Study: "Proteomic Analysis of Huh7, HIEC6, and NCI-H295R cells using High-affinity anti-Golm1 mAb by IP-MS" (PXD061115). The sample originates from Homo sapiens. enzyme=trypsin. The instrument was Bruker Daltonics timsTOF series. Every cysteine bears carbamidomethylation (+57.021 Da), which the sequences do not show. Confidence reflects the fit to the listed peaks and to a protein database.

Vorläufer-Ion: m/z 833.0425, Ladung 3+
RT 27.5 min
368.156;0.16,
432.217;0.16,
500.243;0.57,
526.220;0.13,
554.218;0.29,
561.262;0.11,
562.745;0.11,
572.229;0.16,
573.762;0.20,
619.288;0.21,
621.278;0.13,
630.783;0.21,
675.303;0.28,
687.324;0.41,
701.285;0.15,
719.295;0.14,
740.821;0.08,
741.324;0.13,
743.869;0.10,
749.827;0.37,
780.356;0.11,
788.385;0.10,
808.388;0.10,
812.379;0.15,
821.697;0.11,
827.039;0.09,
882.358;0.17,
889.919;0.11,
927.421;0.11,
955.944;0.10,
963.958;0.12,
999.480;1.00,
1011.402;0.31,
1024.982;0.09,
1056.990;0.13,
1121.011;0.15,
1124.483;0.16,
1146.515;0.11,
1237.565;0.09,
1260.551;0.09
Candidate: EQQN(deam)AFYEILNM(ox)PNLNEEQR (prob. 85%)
Molecular formula: C106H161N29O39S | Theoretical neutral mass: 2496.1227 Da | Precursor error: -6.8 ppm | Bonds covered: 12 of 19 | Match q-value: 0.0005 | Source protein: Immunoglobulin G-binding protein A (spa, P38507) | Residues: 161-180
What each peak is: {"368.156": "b(3)-H2O", "432.217": "y(3)", "500.243": "y(8)++", "554.218": "b(5)-H2O", "561.262": "y(4)", "572.229": "b(5)", "573.762": "y(9)++", "630.783": "y(10)++", "675.303": "y(5)", "687.324": "y(11)++", "701.285": "b(6)-H2O", "719.295": "b(6)", "743.869": "y(12)++", "788.385": "y(6)", "808.388": "y(13)++", "827.039": "parent-H2O+++", "882.358": "b(7)", "889.919": "y(14)++", "999.480": "y(8)", "1011.402": "b(8)", "1124.483": "b(9)", "1146.515": "y(9)", "1237.565": "b(10)", "1260.551": "y(10)"}